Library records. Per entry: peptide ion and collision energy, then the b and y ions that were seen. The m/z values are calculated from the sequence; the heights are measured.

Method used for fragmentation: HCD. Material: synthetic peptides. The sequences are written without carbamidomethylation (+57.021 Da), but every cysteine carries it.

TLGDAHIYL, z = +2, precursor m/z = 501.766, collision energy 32
132.102	200	y1
215.139	889	b2
272.160	40	b3
295.165	200	y2
298.145	60	b6(2+)
387.187	30	b4
451.243	30	y8(2+)
545.308	190	y4
595.283	300	b6
616.345	250	y5
708.367	120	b7
731.372	70	y6
788.394	999	y7
871.431	40	b8
901.478	110	y8

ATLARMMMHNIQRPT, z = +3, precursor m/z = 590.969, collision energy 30
120.066	67	y1
173.092	133	b2
217.118	200	y2
373.219	133	y3
433.236	466	y7(2+)
501.278	533	y4
522.251	466	b9(2+)
579.272	932	b10(2+)
614.362	599	y5
635.815	200	b11(2+)
644.355	133	b6
728.405	999	y6
743.365	266	y12(2+)
775.395	266	b7
799.907	533	y13(2+)
850.431	133	y14(2+)
865.464	200	y7
906.436	799	b8

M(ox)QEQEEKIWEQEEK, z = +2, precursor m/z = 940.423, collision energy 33
147.113	239	y1
276.101	478	b2
276.155	348	y2
405.144	478	b3
405.198	174	y3
533.257	348	y4
662.299	369	y5
738.327	65	b11(2+)
791.288	174	b6
802.876	217	y12(2+)
848.378	999	y6
961.463	456	y7
1032.467	195	b8
1089.557	369	y8
1218.546	261	b9
1347.589	217	b10
1475.647	87	b11
1604.690	87	b12

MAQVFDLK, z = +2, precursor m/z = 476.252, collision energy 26
147.113	120	y1
203.085	440	b2
260.197	599	y2
261.650	20	y4(2+)
331.143	310	b3
375.224	200	y3
410.732	30	y7(2+)
430.212	70	b4
522.292	460	y4
621.361	639	y5
692.307	30	b6
749.419	829	y6
820.456	999	y7

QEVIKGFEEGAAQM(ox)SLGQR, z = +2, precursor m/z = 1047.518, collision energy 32
175.119	72	y1
258.108	518	b2
357.177	999	b3
360.199	180	y3
470.261	229	b4
560.315	156	y5
707.350	60	y6
812.891	530	y15(2+)
869.433	229	y16(2+)
906.446	84	y8
918.967	180	y17(2+)
977.483	48	y9
983.489	60	y18(2+)
1034.505	325	y10
1163.547	205	y11
1292.590	180	y12
1439.658	48	y13
1496.680	457	y14
1624.775	144	y15

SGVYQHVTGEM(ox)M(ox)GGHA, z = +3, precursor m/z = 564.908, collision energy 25
145.061	190	b2
227.114	30	y2
244.129	340	b3
244.600	10	y5(2+)
284.135	20	y3
318.117	120	y6(2+)
336.659	20	b6(2+)
341.157	90	y4
382.639	30	y7(2+)
386.193	40	b7(2+)
407.193	30	b4
411.149	80	y8(2+)
436.717	50	b8(2+)
461.673	90	y9(2+)
465.227	20	b9(2+)
488.192	110	y5
511.208	50	y10(2+)
529.749	60	b10(2+)
579.737	260	y11(2+)
603.266	60	b11(2+)
643.766	130	y12(2+)
672.310	50	b6
725.298	999	y13(2+)
764.270	20	y7
771.378	50	b7
774.832	200	y14(2+)
803.343	140	y15(2+)
821.292	110	y8
872.426	30	b8
922.339	110	y9
929.448	10	b9
1021.408	30	y10
1058.490	30	b10
1158.467	20	y11

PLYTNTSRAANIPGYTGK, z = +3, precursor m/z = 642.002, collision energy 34
147.113	200	y1
204.134	370	y2
211.144	649	b2
305.182	450	y3
311.663	30	y6(2+)
374.207	80	b3
467.243	20	b8(2+)
468.245	110	y4
475.255	10	b4
502.762	20	b9(2+)
525.267	70	y5
538.280	50	b10(2+)
589.298	10	b5
595.302	150	b11(2+)
617.831	20	y12(2+)
622.320	999	y6
651.844	20	b12(2+)
668.354	50	y13(2+)
690.346	10	b6
725.376	110	y14(2+)
728.881	20	b14(2+)
735.404	50	y7
775.900	260	y15(2+)
857.431	599	y16(2+)
913.973	210	y17(2+)
920.484	20	y9
991.521	30	y10
1004.516	10	b9
1075.553	40	b10
1189.596	80	b11
1302.680	40	b12
1449.745	10	y14
1550.792	20	y15

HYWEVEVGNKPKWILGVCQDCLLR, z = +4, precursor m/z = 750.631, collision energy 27
175.119	237	y1
244.108	26	b3(2+)
288.203	158	y2
301.130	526	b2
358.164	53	b5(2+)
401.287	79	y3
402.705	26	y6(2+)
422.685	79	b6(2+)
472.219	53	b7(2+)
482.721	473	y7(2+)
487.209	79	b3
500.730	26	b8(2+)
532.255	105	y8(2+)
551.944	53	b13(3+)
560.766	53	y9(2+)
561.318	263	y4
589.639	53	b14(3+)
616.251	237	b4
617.308	105	y10(2+)
646.340	26	b16(3+)
676.345	500	y5
679.363	131	b17(3+)
686.364	26	y17(3+)
715.320	342	b5
719.387	105	y18(3+)
732.707	79	b18(3+)
734.373	53	b12(2+)
775.393	79	b19(3+)
804.403	579	y6
813.735	53	b20(3+)
827.412	79	b13(2+)
844.362	605	b6
879.463	79	y14(2+)
883.954	105	b14(2+)
900.465	53	y22(3+)
940.496	131	b15(2+)
943.431	158	b7
943.511	79	y15(2+)
954.819	26	y23(3+)
964.434	999	y7
969.007	158	b16(2+)
1000.452	53	b8
1018.541	289	b17(2+)
1029.043	131	y17(2+)
1063.502	131	y8
1078.577	79	y18(2+)
1098.557	26	b18(2+)
1114.495	53	b9
1120.524	500	y9
1233.608	105	y10

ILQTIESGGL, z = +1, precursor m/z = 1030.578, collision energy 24
227.175	30	b2
333.177	70	y4
355.234	200	b3
456.282	490	b4
462.219	140	y5
569.366	829	b5
575.304	270	y6
676.351	410	y7
698.408	999	b6
785.440	529	b7
804.410	360	y8
842.462	380	b8
899.483	619	b9
917.494	60	y9

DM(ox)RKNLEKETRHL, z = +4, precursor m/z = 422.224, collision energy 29
132.102	348	y1
263.658	999	y4(2+)
269.161	76	y2
274.136	45	b4(2+)
328.180	121	y5(2+)
331.158	151	b5(2+)
342.529	45	y8(3+)
380.544	76	y9(3+)
387.529	106	b9(3+)
387.700	91	b6(2+)
392.227	197	y6(2+)
419.171	30	b3
423.242	30	y10(3+)
425.262	76	y3
452.221	121	b7(2+)
456.749	227	y7(2+)
473.245	136	b11(3+)
475.276	227	y11(3+)
513.291	379	y8(2+)
516.269	151	b8(2+)
518.932	711	b12(3+)
524.288	106	y12(3+)
526.310	288	y4
547.266	61	b4
570.312	182	y9(2+)
580.790	166	b9(2+)
655.352	182	y5
661.309	30	b5
709.364	91	b11(2+)
783.447	61	y6
903.435	15	b7
912.490	15	y7

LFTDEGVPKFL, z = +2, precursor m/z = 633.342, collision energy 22
132.102	90	y1
261.160	320	b2
279.170	110	y2
362.207	70	b3
407.265	40	y3
477.234	60	b4
494.261	30	b9(2+)
503.266	100	y9(2+)
504.318	999	y4
576.800	100	y10(2+)
603.386	30	y5
606.277	70	b5
660.408	170	y6
663.298	50	b6
762.367	460	b7
789.451	80	y7
859.420	30	b8
904.477	130	y8
987.515	80	b9
1005.525	639	y9
1152.594	90	y10

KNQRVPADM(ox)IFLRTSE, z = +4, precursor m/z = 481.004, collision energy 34
148.060	210	y1
235.092	30	y2
313.690	40	b5(2+)
336.140	20	y3
352.847	90	b9(3+)
362.217	20	b6(2+)
376.701	30	y6(2+)
397.735	130	b7(2+)
455.249	999	b8(2+)
492.241	200	y4
527.305	20	b4
528.766	989	b9(2+)
585.308	220	b10(2+)
591.986	20	b15(3+)
605.325	999	y5
626.373	40	b5
658.843	20	b11(2+)
752.394	629	y6
865.478	60	y7
909.490	30	b8
1056.526	20	b9